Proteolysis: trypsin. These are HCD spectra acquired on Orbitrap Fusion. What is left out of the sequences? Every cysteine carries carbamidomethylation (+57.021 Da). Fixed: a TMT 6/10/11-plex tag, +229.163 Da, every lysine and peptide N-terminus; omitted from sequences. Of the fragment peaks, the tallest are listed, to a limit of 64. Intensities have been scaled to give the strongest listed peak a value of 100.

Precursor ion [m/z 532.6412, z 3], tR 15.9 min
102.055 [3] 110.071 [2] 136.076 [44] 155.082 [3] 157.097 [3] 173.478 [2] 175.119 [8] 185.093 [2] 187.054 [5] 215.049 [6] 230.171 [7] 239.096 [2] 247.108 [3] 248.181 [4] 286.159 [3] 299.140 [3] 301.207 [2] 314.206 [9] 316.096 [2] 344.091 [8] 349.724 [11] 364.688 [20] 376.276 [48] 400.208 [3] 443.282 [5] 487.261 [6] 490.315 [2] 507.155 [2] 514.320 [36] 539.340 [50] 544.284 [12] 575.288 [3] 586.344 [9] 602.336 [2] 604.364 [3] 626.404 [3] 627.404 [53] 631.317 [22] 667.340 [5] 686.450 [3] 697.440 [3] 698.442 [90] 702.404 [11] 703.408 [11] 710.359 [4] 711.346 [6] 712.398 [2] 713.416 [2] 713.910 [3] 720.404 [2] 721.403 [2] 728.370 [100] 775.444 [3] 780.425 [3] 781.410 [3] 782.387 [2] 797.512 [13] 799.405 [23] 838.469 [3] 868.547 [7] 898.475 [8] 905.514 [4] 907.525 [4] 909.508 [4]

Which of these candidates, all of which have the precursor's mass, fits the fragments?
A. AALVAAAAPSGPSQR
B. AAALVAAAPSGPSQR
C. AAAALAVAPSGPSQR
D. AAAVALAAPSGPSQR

C; AAAALAVAPSGPSQR. Compare the matched b and y ions: 11 for A, 12 for B, 16 for C and 12 for D.

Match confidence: confident
Assigned peaks: 155.08 [GP internal], 157.10 [PS-CO internal], 175.12 [y1], 185.09 [PS internal], 230.17 [cleaved tag], 301.21 [b1], 364.69 [y7^2], 400.21 [y8^2], 443.28 [b3], 487.26 [y4], 514.32 [b4], 544.28 [y5], 627.40 [b5], 631.32 [y6], 698.44 [b6], 710.36 [y7-H2O], 711.35 [y7-NH3], 728.37 [y7], 782.39 [y8-NH3], 797.51 [b7], 799.41 [y8], 868.55 [b8], 898.48 [y9]